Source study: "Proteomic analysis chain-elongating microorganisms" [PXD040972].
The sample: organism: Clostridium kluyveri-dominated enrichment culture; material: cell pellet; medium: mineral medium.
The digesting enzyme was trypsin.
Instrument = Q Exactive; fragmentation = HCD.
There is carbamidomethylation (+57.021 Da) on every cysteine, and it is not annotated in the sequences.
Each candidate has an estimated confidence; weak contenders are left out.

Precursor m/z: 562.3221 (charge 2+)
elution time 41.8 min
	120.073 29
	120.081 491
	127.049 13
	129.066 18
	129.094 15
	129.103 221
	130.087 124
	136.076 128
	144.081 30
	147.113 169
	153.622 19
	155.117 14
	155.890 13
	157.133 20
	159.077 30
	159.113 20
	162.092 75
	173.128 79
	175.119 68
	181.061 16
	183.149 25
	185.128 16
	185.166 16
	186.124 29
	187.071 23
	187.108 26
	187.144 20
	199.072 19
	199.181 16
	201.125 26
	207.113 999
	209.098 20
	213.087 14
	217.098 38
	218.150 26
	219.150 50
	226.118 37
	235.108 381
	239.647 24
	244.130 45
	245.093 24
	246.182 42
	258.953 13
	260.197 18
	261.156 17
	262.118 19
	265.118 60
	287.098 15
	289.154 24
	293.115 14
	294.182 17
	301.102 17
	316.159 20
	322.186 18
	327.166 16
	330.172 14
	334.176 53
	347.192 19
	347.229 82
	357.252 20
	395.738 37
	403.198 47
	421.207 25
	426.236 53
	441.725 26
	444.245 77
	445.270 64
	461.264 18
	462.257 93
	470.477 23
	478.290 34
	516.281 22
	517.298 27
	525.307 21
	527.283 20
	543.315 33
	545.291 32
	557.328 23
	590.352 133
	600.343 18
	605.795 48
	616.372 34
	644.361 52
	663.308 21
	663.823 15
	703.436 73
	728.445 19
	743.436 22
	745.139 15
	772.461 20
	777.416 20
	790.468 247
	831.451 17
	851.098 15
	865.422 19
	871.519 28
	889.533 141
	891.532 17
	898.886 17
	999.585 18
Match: SFVSIKDTVK
ID confidence: confident
Runners-up: n/a
Theoretical neutral mass: 1122.6285 Da
Mass error: +1.0 ppm
Bonds covered: 8 of 9
Precursor neutral mass: 1122.630 Da
Order not shown by the fragments: S1-F2
Peak annotations:
ion	m/z
y1	147.113
y2	246.182
y3	347.229
y4	462.257
y5	590.352
y6	703.436
y7	790.468
y7++	395.738
y8	889.533
y8++	445.270
b2	235.108
b3	334.176
b4	421.207
b7	777.416
y1-H2O	129.103
y1-NH3	130.087
y4-H2O	444.245
y7-H2O	772.461
y8-H2O	871.519
b2-H2O	217.098
b4-H2O	403.198
b5-H2O	516.281
a2	207.113
int VS-CO	159.113
int SI-CO	173.128
int VS	187.108
int SI	201.125
int KD	244.130
Imm-F	120.081